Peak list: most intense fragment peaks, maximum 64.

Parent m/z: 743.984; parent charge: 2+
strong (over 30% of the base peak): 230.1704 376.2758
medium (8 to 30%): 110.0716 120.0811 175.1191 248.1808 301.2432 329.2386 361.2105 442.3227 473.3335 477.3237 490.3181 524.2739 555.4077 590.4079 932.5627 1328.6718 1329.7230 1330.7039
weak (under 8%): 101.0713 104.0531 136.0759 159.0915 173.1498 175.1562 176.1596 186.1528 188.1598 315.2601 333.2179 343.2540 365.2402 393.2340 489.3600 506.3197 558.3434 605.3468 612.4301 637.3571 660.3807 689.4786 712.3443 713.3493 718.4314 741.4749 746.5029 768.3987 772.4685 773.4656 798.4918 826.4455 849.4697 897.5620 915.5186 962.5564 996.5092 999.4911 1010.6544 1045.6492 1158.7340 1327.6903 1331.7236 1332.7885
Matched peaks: 230.1704: intact tag; 301.2432: a1; 329.2386: b1; 365.2402: y5-NH3++; 376.2758: y1; 442.3227: b2; 477.3237: y2; 555.4077: b3; 590.4079: y3; 612.4301: b4; 689.4786: y4; 741.4749: b5; 746.5029: y5; 798.4918: b6; 897.5620: b7; 932.5627: y7; 1010.6544: b8; 1045.6492: y8; 1158.7340: y9
Sequence: [TMT6plex]-VLLGEGVLTK[TMT6plex]
Confidence: uncertain
Not ruled out: [TMT6plex]-VLIGEGVLTK[TMT6plex], uncertain
Leucine and isoleucine cannot be told apart here.

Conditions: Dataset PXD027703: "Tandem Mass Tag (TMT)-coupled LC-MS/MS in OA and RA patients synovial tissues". Origin (species): Homo sapiens. Sample details: run type: fraction series; material: synovial tissue; mixed groups: rheumatoid arthritis pools and osteoarthritis pools; extract: high pH reversed-phase peptide fraction. Protease used: trypsin. Peptides were fragmented with HCD and the spectra were recorded on Q Exactive.